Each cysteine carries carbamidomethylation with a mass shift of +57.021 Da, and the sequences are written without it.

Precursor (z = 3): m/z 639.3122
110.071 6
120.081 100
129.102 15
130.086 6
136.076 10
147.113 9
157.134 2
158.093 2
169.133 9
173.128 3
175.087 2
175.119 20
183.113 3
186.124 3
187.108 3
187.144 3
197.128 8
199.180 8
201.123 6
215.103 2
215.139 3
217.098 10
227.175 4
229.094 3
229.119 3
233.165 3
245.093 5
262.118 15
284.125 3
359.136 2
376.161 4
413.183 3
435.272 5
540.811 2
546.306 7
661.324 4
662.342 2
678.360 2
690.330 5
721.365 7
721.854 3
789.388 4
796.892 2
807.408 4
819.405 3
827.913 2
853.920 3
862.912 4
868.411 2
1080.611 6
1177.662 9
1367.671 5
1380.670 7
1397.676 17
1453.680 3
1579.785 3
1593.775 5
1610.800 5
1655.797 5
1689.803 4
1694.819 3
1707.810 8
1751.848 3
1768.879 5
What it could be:
* FNNVPVIVSTENEFIR + a calcium ion in place of two protons (+37.947 Da) (site open) (about even)
Matched peaks:
120.081 → imm. F
158.093 → y1-NH3
169.133 → internal VP-CO
175.119 → y1
187.108 → internal VS
197.128 → internal VP
229.094 → internal NN
245.093 → b2-NH3
262.118 → b2
359.136 → b3-NH3
376.161 → b3
435.272 → y3
546.306 → y4-H2O
661.324 → y5-NH3
678.360 → y5
721.365 → y12^2+
819.405 → y14-NH3^2+
827.913 → y14^2+
1751.848 → y15-NH3
1768.879 → y15

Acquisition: The study's record names Spodoptera frugiperda and Trichoplusia ni. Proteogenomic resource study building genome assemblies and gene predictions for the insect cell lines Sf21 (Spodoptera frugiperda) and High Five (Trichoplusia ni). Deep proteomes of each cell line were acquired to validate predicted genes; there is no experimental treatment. Experimental condition: strain: Sf21; material: cells; extract: tryptic peptides, high pH reversed-phase prefractionated; method: MaxQuant Andromeda peak list, HCD FTMS. Proteins were digested with trypsin. Processing: isotope clusters collapsed and converted to charge 1; other peaks left as measured.